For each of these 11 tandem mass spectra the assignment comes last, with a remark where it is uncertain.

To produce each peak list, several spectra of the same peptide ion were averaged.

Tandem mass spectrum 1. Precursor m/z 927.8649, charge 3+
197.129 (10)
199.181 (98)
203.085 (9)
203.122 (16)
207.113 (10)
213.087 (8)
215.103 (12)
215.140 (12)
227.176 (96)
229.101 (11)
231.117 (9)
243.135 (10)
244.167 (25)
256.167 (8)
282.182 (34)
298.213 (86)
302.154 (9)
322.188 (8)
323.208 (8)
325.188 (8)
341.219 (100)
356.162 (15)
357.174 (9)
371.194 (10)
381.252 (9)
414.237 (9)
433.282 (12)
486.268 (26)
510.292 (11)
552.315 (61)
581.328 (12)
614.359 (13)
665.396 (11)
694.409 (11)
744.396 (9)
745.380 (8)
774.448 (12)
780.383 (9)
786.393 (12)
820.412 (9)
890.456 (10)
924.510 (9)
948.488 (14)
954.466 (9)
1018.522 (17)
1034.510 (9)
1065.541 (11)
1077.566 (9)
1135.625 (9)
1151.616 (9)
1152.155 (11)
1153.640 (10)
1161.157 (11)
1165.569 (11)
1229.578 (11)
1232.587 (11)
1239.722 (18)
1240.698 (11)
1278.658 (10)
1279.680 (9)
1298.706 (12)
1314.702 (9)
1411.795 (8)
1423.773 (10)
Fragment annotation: 341.219: y(3) | 199.181: a(2) | 227.176: b(2) | 298.213: b(3) | 552.315: y(5) | 282.182: internal-PIA | 244.167: y(2) | 581.328: internal-PIAVEA | 1298.706: y(11) | 665.396: y(6) | 510.292: internal-PIAVE | 371.194: internal-AVEA | 381.252: internal-PIAV | 323.208: y(3)-H2O | 325.188: internal-LPN | 1411.795: y(12)
Best candidate: LIAY(+15.99)PIAVEALSLIYNKDLLPNPPK
Assignment confidence: 90%
Mods: oxidation on Y4
Elemental formula: C132H213N29O36
Bond coverage: 8 of 24
Order not fixed by the main ion series: Y4-L13, Y15-L19, P21-N22, P24-K25

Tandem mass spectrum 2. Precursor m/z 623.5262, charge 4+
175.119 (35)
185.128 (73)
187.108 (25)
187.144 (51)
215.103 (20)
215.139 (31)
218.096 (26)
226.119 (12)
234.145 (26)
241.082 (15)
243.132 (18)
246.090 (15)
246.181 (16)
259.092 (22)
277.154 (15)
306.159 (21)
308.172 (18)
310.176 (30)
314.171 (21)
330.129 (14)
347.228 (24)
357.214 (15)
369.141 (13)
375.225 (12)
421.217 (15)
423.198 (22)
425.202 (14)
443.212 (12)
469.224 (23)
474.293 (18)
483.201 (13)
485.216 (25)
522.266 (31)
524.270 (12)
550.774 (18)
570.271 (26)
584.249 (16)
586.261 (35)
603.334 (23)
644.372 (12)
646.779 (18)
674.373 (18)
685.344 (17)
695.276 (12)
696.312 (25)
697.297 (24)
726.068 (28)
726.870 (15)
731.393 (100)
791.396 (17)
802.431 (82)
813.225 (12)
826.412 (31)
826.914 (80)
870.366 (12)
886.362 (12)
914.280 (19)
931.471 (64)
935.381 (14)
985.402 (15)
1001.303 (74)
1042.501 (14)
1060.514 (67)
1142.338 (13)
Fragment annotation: 175.119: y(1) | 522.266: b(5) | 570.271: y(4) | 187.108: a(2) | 696.312: b(12) 2+ | 469.224: y(3) | 306.159: y(2) | 215.103: b(2) | 985.402: y(8) | 870.366: y(7)
Best candidate: VDGLHYFSDNKDV(+15.99)DGDQTYMR
Assignment confidence: 99%
Mods: oxidation on V13
Elemental formula: C106H155N29O39S
Bond coverage: 9 of 20
Order not fixed by the main ion series: V1-D2, G3-H5, Y6-D12, G15-Q17

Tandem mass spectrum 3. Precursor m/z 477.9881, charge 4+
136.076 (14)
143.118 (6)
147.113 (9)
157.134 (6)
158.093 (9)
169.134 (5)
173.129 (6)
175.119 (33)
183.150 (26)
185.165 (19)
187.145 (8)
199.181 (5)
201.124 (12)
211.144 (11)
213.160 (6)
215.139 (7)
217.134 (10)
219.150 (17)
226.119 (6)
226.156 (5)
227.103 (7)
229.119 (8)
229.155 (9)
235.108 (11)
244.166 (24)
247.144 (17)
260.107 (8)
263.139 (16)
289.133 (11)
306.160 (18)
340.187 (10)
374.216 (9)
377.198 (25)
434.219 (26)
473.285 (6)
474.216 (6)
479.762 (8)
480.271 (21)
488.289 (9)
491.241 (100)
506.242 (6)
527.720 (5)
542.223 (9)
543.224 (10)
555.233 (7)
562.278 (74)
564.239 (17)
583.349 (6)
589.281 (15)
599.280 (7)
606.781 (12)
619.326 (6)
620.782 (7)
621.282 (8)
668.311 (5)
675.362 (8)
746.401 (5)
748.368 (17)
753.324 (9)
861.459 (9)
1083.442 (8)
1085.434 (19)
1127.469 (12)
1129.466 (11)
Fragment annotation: 491.241: y(5) | 562.278: y(6) | 175.119: y(1) | 434.219: y(4) | 377.198: y(3) | 306.160: y(2) | 247.144: b(2) | 219.150: a(2) | 289.133: y(2)-NH3 | 158.093: y(1)-NH3 | 675.362: y(7) | 260.107: internal-GAM | 474.216: y(5)-NH3
Best candidate: VFM(+15.99)QPASEGTGIIAGGAMR
Assignment confidence: 85%
Mods: oxidation on M3
Elemental formula: C81H133N23O26S2
Bond coverage: 8 of 18
Order not fixed by the main ion series: V1-F2, M3-I12

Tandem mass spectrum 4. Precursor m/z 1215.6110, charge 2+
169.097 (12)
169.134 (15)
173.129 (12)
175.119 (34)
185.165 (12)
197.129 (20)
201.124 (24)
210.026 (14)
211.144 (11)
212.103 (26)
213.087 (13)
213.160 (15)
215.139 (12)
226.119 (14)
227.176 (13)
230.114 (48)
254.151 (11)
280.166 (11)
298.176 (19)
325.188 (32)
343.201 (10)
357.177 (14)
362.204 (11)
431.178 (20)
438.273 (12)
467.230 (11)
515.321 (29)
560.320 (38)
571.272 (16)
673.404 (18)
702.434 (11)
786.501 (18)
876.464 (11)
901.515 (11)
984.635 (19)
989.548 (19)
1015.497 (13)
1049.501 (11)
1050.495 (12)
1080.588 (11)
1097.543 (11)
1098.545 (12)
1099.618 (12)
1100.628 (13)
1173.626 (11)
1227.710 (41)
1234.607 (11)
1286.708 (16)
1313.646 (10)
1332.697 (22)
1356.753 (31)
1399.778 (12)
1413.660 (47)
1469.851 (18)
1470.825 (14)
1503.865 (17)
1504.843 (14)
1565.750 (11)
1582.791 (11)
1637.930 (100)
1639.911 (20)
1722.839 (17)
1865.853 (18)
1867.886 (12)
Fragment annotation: 1637.930: y(17) | 1227.710: y(13) | 560.320: y(6) | 175.119: y(1) | 1356.753: y(14) | 984.635: y(10) | 673.404: y(7) | 786.501: y(8) | 1469.851: y(15)
Best candidate: GFS(+27.99)GEDATPALEGADVVLISAGVAR
Assignment confidence: 55%
Lower-ranked matches: GFSGEDAT(+27.99)PALEGADVVLISAGVAR (confidence 25%); (+27.99)-GFSGEDATPALEGADVVLISAGVAR (confidence 10%)
The fragments leave the site open.

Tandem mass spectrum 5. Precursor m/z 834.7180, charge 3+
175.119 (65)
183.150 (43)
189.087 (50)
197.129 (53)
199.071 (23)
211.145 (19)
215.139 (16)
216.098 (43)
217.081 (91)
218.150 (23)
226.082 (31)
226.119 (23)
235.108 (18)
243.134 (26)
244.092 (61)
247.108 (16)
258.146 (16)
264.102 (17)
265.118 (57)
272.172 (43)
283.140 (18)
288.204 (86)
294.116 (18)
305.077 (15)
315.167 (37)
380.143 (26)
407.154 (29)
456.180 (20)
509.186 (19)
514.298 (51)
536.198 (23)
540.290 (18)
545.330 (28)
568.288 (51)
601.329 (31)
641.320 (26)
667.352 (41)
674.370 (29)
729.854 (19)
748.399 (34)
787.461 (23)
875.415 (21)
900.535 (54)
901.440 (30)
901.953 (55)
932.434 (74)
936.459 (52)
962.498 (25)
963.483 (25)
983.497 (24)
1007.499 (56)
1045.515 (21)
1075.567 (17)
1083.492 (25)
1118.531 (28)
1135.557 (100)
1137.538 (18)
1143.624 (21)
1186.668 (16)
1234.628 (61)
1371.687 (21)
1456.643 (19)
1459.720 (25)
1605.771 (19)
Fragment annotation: 1135.557: y(10) | 217.081: b(2) | 288.204: y(2) | 175.119: y(1) | 1234.628: y(11) | 1007.499: y(9) | 901.953: y(16) 2+ iso1 | 197.129: internal-PV | 936.459: y(8) | 514.298: y(4) | 568.288: y(10) 2+ | 189.087: a(2) | 667.352: internal-PVFSHV | 748.399: y(6) | 601.329: y(5) | 901.440: y(16) 2+ | 1118.531: y(10)-NH3 | 380.143: b(3) | 243.134: internal-EL | 199.071: b(2)-H2O | 1371.687: y(12) | 1605.771: y(14) | 509.186: b(4) | 729.854: y(13) 2+ | 235.108: internal-FS | 215.139: internal-EL-CO
Best candidate: SEYEY(+28.99)PVFSHVQAGMFSPELR
Assignment confidence: 99%
Mods: nitrosylation on Y5
Elemental formula: C113H160N28O35S
Bond coverage: 16 of 20
Order not fixed by the main ion series: S1-E2, P6-V7, G14-M15, P18-E19

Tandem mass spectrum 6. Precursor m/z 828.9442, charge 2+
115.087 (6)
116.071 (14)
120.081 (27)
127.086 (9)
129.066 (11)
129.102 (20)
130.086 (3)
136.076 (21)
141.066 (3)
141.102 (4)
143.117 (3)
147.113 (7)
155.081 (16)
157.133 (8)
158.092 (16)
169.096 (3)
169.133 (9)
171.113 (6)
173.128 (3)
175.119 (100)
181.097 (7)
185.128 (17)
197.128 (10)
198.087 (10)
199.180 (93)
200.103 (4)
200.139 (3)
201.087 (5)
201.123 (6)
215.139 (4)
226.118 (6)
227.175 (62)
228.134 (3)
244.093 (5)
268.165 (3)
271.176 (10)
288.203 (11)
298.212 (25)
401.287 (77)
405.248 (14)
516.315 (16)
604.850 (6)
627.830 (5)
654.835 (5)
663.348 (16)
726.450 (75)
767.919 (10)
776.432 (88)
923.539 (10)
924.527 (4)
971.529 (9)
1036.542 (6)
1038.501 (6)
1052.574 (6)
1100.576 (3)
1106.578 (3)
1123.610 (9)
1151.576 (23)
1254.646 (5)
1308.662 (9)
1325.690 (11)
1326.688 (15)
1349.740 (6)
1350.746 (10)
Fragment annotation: 175.119: y(1) | 199.180: a(2) | 401.287: y(3) | 726.450: y(6) | 227.175: b(2) | 298.212: b(3) | 185.128: internal-IA | 516.315: y(4) | 158.092: y(1)-NH3 | 288.203: y(2) | 271.176: y(2)-NH3 | 971.529: y(8) | 157.133: internal-IA-CO | 201.087: internal-AE | 244.093: internal-EN | 1100.576: y(9)
Best candidate: LIAM(+57.02)AENMPIDILR
Assignment confidence: 98%
Mods: carbamidomethylation on M4
Elemental formula: C72H125N19O21S2
Bond coverage: 9 of 13
Order not fixed by the main ion series: M4-A5, N7-M8, P9-I10

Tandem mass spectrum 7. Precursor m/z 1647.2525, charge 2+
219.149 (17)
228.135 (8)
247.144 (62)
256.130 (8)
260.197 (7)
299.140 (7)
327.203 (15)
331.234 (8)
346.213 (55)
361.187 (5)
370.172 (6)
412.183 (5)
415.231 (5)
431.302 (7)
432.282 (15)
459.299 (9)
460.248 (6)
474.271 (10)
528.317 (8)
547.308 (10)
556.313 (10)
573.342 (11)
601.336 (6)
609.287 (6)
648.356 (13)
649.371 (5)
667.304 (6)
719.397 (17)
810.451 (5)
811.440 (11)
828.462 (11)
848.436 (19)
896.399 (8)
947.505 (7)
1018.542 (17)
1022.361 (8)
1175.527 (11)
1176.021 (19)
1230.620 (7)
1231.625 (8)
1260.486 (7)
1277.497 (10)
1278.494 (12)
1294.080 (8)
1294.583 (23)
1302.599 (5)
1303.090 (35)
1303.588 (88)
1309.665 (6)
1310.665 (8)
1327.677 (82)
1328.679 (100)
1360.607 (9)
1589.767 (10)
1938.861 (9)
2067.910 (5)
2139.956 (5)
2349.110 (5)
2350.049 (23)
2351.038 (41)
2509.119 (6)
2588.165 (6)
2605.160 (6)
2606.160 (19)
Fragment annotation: 1328.679: y(13) iso1 | 1303.588: y(25)-H2O 2+ iso1 | 1327.677: y(13) | 2351.038: y(22)-NH3 | 1303.090: y(25)-H2O 2+ | 2350.049: y(22)-H2O | 1176.021: y(22)-NH3 2+ | 2606.160: y(25)-NH3 | 848.436: y(8) | 719.397: y(7) | 1018.542: y(10) | 327.203: internal-VIN | 432.282: y(4) | 648.356: y(6) | 1175.527: y(22)-H2O 2+ | 547.308: y(5) | 1360.607: y(26) 2+ | 228.135: internal-IN | 331.234: y(3) | 256.130: internal-PGT | 1231.625: y(12) iso1 | 1310.665: y(13)-H2O iso1 | 260.197: y(2) | 947.505: y(9) | 1230.620: y(12) | 370.172: internal-NPGT | 609.287: internal-PPDAVE | 1309.665: y(13)-H2O | 2605.160: y(25)-H2O | 460.248: b(3) | 412.183: internal-PNAE | 649.371: y(6) iso1
Best candidate: (+100.02)-FVINPGTPNAEC(+57.02)GVSYC(+57.02)PPDAVEATDTALK
Assignment confidence: 85%
Mods: succinylation on the N-terminus, carbamidomethylation on C12 and carbamidomethylation on C17
Elemental formula: C142H217N35O51S2
Bond coverage: 13 of 29
Order not fixed by the main ion series: F1-I3, P5-C17, P19-D20, L29-K30

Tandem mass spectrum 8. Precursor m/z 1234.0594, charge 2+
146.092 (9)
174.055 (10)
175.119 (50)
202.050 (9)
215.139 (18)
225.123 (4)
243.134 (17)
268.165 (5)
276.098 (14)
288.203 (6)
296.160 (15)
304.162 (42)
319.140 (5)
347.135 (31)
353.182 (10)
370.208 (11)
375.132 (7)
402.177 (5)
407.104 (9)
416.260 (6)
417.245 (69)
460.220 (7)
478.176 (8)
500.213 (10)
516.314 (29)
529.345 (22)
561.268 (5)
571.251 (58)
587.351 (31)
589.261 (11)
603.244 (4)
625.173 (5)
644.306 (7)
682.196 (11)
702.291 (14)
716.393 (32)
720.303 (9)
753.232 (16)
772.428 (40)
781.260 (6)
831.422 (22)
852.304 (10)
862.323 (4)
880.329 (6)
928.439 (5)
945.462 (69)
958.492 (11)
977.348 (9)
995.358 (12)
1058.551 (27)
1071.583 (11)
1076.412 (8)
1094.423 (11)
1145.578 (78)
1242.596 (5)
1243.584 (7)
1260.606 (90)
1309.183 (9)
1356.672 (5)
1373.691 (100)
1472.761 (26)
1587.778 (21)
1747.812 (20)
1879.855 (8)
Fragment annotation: 1373.691: y(12) | 1260.606: y(11) | 1145.578: y(10) | 945.462: y(8) | 417.245: y(3) | 571.251: b(5)-H2O | 175.119: y(1) | 304.162: y(2) | 716.393: y(6) | 347.135: internal-AGW(+31.99) | 587.351: y(5) | 516.314: y(4) | 1058.551: y(9) | 1472.761: y(13) | 831.422: y(7) | 1587.778: y(14) | 1747.812: y(15) | 215.139: a(2) | 243.134: b(2) | 296.160: b(3)-H2O | 276.098: internal-GW(+31.99) | 702.291: b(6)-H2O | 995.358: b(8) | 589.261: b(5) | 1094.423: b(9) | 353.182: b(4)-H2O | 407.104: internal-MC(+57.02)D | 977.348: b(8)-H2O | 720.303: b(6) | 478.176: internal-AGW(+31.99)M | 1076.412: b(9)-H2O | 460.220: internal-LAGW(+31.99) | 1243.584: y(11)-NH3 | 375.132: internal-C(+57.02)DV | 880.329: b(7) | 928.439: y(8)-NH3 | 1356.672: y(12)-NH3 | 625.173: internal-W(+31.99)MC(+57.02)D | 1242.596: y(11)-H2O | 561.268: a(5) | 862.323: b(7)-H2O | 225.123: b(2)-H2O
Best candidate: ELAGW(+31.99)MC(+57.02)DVLDSINDEAVIER
Assignment confidence: 99%
Mods: dioxidation on W5 and carbamidomethylation on C7
Elemental formula: C103H163N27O39S2
Bond coverage: 17 of 20
Order not fixed by the main ion series: E1-L2, A3-W5

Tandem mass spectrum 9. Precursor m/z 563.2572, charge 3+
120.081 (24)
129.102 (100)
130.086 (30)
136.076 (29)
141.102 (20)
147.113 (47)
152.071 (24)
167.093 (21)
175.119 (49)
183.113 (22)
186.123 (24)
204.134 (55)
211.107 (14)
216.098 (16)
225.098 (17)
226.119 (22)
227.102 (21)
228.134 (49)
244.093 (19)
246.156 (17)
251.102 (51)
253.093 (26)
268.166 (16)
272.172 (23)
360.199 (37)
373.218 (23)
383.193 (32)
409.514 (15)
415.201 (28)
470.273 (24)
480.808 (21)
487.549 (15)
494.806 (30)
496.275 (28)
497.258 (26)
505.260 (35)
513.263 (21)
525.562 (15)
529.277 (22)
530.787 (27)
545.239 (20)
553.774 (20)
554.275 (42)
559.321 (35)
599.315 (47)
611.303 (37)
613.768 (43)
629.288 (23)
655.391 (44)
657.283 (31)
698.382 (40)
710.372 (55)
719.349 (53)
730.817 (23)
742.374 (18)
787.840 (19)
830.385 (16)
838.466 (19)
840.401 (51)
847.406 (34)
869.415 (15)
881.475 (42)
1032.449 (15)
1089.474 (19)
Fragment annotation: 175.119: y(1) | 228.134: b(2) | 613.768: y(10) 2+ | 360.199: y(3) | 657.283: y(11) 2+ | 136.076: imm Y | 497.258: y(4) | 120.081: imm F | 730.817: y(12) 2+ | 545.239: y(9) 2+ | 787.840: y(13) 2+ | 1089.474: y(9) | 525.562: y(13) 3+ | 1032.449: y(8) | 487.549: y(12) 3+ | 211.107: b(2)-NH3
Best candidate: LNFSHGDY(+57.02)AEHGQR
Assignment confidence: 99%
Mods: carbamidomethylation on Y8
Elemental formula: C72H102N24O24
Bond coverage: 9 of 13
Order not fixed by the main ion series: D7-E10, G12-Q13

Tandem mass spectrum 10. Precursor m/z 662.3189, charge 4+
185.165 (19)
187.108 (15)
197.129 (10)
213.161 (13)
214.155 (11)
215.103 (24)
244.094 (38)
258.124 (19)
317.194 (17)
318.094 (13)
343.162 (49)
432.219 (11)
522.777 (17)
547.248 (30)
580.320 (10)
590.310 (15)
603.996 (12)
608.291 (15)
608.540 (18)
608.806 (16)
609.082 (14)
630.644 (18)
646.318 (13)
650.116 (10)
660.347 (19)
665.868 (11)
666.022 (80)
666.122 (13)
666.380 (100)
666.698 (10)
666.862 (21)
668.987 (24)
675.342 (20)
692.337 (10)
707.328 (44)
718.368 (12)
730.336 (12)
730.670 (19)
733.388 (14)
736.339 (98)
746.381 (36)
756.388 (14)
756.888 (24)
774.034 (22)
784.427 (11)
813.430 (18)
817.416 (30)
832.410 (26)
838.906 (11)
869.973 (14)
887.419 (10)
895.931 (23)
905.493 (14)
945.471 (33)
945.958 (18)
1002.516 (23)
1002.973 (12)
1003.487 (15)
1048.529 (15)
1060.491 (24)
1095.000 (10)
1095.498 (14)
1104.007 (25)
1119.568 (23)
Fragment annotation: 343.162: b(3) | 746.381: y(7) | 945.471: y(9) | 547.248: y(5) | 817.416: y(8) | 215.103: b(2) | 675.342: y(6) | 317.194: y(3) | 522.777: y(10) 2+ | 187.108: a(2) | 432.219: y(4)
Best candidate: VDQLSNDVNAM(+57.02)RSDVQAAKDDAAR
Assignment confidence: 65%
Lower-ranked matches: VDQLSNDVNAMRSD(+57.02)VQAAKDDAAR (confidence 15%); VDQLSND(+57.02)VNAMRSDVQAAKDDAAR (confidence 10%)
The fragments leave the site open.

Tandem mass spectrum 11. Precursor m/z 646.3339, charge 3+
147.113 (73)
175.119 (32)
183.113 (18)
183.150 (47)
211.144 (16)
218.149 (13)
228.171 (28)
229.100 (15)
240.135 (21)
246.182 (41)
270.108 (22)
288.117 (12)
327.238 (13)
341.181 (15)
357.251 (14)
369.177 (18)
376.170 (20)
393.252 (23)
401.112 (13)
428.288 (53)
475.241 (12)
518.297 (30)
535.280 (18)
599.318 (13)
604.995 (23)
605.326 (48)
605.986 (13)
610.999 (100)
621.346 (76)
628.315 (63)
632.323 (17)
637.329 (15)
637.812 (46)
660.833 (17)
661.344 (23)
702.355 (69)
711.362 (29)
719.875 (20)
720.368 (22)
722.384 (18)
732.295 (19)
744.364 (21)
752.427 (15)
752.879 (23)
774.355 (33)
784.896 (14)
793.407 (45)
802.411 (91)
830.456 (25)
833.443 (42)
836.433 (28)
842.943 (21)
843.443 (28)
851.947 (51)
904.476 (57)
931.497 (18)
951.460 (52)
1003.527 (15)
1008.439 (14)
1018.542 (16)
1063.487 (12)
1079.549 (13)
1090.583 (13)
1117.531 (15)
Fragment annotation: 621.346: y(5) | 147.113: y(1) | 702.355: y(13)-H2O 2+ | 951.460: y(8) | 246.182: y(2) | 711.362: y(13) 2+ | 836.433: y(7) | 228.171: y(2)-H2O | 393.252: y(3) | 661.344: y(12) 2+ iso1 | 376.170: internal-PMF | 722.384: y(6) | 632.323: y(11) 2+ | 660.833: y(12) 2+ | 599.318: b(5)-H2O | 1079.549: y(9) | 475.241: internal-PMFV
Best candidate: K(+42.01)VVM(+15.99)TGPSKDNTPMFVK
Assignment confidence: 95%
Mods: acetylation on K1 and oxidation on M4
Elemental formula: C85H141N21O26S2
Bond coverage: 11 of 16
Order not fixed by the main ion series: K1-M4, P7-S8, P13-M14

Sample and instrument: The analysed material came from Escherichia coli. The technique used to fragment the peptides was HCD.